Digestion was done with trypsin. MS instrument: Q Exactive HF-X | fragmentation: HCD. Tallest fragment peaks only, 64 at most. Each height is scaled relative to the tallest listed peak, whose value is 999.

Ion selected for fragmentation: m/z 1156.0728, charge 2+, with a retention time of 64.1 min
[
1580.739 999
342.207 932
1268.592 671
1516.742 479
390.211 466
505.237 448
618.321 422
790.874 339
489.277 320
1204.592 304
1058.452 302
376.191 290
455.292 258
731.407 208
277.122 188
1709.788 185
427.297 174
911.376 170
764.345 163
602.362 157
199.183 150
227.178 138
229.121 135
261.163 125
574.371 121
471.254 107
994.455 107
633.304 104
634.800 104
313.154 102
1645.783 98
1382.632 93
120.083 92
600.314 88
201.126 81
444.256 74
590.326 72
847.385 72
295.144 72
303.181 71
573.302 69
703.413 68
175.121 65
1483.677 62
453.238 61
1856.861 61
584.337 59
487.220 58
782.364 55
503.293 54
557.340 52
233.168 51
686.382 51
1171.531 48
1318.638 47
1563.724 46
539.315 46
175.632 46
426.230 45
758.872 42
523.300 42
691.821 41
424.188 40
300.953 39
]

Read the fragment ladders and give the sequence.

The precursor's neutral mass is 2310.131 Da, given m/z 1156.0728 and charge 2+.

y series, C-terminal end first, starting from the mass of water plus a proton (19.018):
y1 175.121: +156.103 = R
y? 303.181: +128.060 = a gap that could be Q, or A + G
y? 390.211: +87.030 = S
y? 505.237: +115.026 = D
y? 633.304: +128.067 = Q
y? 764.345: +131.041 = M
y? 911.376: +147.031 = M(+15.99)
y? 1058.452: +147.076 = F
y? 1171.531: +113.079 = L/I
y? 1268.592: +97.061 = P
y? 1382.632: +114.040 = N
y? 1483.677: +101.045 = T
y? 1580.739: +97.062 = P
y? 1709.788: +129.049 = E
y? 1856.861: +147.073 = F
Last y ion to MH+: 454.28 = an open gap

b series, read from the N-terminus, starting from a proton (1.007):
b2 227.178: +226.171 = a gap consistent with L/I + L/I
b3 342.207: +115.029 = D
b4 455.292: +113.085 = L/I
b5 602.362: +147.070 = F
b6 731.407: +129.045 = E

The steps fix <226.171>DLFEPTNPLFM[+15.9949]MQDS<128.060>R, where a mass stands for residues that they leave open. Leu and Ile weigh the same, so both are written L.

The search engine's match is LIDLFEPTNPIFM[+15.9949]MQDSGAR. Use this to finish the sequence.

226.171 Da is LI, whose residues add up to 226.168.
128.060 Da is GA, whose residues add up to 128.059.
Whole peptide: calculated 2310.102 Da, measured 2310.131.

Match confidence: 98%
Peaks accounted for: 120.083 (imm F); 175.121 (y1); 199.183 (a2); 201.126 (internal-ID-CO); 227.178 (b2); 229.121 (internal-ID); 233.168 (internal-LF-CO); 261.163 (internal-LF); 277.122 (internal-FE); 295.144 (internal-PTN-H2O); 303.181 (y3); 313.154 (internal-PTN); 342.207 (b3); 376.191 (internal-DLF); 390.211 (y4); 427.297 (a4); 455.292 (b4); 489.277 (internal-IDLF); 505.237 (y5); 574.371 (a5); 602.362 (b5); 633.304 (y6); 634.800 (y11²⁺); 691.821 (y12²⁺); 703.413 (a6); 731.407 (b6); 758.872 (y14-CH4SO²⁺); 764.345 (y7); 782.364 (y14-NH3²⁺); 790.874 (y14²⁺); 847.385 (y8-CH4SO); 911.376 (y8); 994.455 (y9-CH4SO); 1058.452 (y9); 1171.531 (y10); 1204.592 (y11-CH4SO); 1268.592 (y11); 1318.638 (y12-CH4SO); 1382.632 (y12); 1483.677 (y13); 1516.742 (y14-CH4SO); 1563.724 (y14-NH3); 1580.739 (y14); 1645.783 (y15-CH4SO); 1709.788 (y15); 1856.861 (y16)